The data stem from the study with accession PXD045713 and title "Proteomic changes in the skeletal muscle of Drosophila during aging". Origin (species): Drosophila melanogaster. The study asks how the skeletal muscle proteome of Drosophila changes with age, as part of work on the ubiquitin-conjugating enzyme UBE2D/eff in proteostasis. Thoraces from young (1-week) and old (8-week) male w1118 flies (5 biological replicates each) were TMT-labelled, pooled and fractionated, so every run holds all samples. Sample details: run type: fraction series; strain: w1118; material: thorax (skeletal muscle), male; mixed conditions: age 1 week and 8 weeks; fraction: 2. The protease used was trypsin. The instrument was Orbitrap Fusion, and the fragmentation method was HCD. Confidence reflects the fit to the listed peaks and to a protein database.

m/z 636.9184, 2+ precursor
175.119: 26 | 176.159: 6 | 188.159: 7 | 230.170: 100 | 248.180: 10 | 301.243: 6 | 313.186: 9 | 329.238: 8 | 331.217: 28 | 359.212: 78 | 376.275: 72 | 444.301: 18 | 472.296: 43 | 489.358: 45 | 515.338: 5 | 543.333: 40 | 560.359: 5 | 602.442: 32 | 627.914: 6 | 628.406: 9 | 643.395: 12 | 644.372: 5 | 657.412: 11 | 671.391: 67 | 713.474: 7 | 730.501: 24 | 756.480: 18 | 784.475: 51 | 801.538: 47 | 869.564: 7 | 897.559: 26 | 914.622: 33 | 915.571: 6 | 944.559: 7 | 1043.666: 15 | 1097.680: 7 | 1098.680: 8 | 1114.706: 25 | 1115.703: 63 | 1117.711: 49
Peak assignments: y1 +K[TMT6plex] = 376.275, y2 +I = 489.358, y3 +I = 602.442, y4 +Q = 730.501, y5 +A = 801.538, y6 +L = 914.622, b1 +[TMT6plex]-E = 359.212, b2 +L = 472.296, b3 +A = 543.333, b4 +Q = 671.391, b5 +I = 784.475, b6 +I = 897.559, y4-NH3 = 713.474, a1 = 331.217, a2 = 444.301, a3 = 515.338, a4 = 643.395, a5 = 756.480, a6 = 869.564, p-H2O^2+ = 627.914, p-NH3^2+ = 628.406, int. LAQ = 313.186, cleaved tag = 230.170
Ranking:
1) [TMT6plex]-ELAQIIK[TMT6plex] - 0.80
2) [TMT6plex]-EIAQLLK[TMT6plex] - 0.20
Measured neutral mass: 1271.822 Da